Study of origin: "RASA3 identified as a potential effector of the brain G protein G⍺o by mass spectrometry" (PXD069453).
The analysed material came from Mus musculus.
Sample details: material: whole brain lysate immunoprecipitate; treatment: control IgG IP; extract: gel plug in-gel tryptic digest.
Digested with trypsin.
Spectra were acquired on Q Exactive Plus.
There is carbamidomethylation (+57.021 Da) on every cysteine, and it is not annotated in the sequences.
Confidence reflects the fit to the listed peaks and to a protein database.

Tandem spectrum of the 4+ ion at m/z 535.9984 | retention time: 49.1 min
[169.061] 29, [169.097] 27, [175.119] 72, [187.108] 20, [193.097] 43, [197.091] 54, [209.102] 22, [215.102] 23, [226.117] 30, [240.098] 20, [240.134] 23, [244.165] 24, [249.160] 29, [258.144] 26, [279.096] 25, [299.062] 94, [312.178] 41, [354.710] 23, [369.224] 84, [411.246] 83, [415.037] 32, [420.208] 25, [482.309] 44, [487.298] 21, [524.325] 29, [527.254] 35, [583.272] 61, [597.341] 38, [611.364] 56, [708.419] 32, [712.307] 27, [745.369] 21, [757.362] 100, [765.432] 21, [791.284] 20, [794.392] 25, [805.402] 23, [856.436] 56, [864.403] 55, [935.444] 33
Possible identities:
1. QGGYSMHQLQGNKEYGSEK (60%)
Observed mass: 2139.964 Da
Peaks accounted for:
169.061,b2-17
258.144,y2-18
420.208,y4
583.272,y5
712.307,y6